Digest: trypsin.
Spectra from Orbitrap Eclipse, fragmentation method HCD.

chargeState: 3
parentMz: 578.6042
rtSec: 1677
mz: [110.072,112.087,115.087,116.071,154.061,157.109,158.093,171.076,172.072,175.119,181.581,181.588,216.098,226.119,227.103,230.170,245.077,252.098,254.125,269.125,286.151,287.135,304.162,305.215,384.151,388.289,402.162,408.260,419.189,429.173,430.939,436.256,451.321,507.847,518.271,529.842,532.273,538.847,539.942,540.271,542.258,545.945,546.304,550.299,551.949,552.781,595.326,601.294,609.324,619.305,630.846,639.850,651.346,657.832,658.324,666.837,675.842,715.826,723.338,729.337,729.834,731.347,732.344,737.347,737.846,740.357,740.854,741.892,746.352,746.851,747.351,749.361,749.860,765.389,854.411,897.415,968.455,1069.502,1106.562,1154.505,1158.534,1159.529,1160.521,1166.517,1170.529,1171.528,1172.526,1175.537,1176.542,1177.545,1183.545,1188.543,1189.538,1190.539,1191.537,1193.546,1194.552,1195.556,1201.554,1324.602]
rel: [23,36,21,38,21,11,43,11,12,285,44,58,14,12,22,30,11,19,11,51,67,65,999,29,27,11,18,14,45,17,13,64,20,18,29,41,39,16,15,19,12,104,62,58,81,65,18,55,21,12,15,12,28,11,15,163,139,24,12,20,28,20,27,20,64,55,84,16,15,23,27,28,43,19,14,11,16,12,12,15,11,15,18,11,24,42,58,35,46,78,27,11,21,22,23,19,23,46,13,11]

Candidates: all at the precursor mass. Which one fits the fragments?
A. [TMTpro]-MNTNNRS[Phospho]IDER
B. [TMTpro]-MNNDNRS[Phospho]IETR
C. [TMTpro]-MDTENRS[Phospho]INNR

Selected: A, [TMTpro]-MNTNNRS[Phospho]IDER. Matches among the b and y ions: 10 for A, 4 for B and 4 for C.

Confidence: almost certain, 99%
Explained peaks: 175.119 = y_1+, 304.162 = y_2+, 419.189 = y_3+, 532.273 = y_4+, 436.256 = b_1+, 550.299 = b_2+, 651.346 = b_3+, 765.389 = b_4+, 518.271 = b_6++, 715.826 = b_9++, 157.109 = y_1-H2O+, 158.093 = y_1-NH3+, 286.151 = y_2-H2O+, 287.135 = y_2-NH3+, 402.162 = y_3-NH3+, 601.294 = y_5-H3PO4+, 552.781 = b_7-H3PO4++, 609.324 = b_8-H3PO4++, 666.837 = b_9-H3PO4++, 408.260 = a_1+, 545.945 = precursor-H3PO4+++, 216.098 = NT internal, 245.077 = DE internal, 112.087 = Imm-R-NH3, 305.215 = tag ion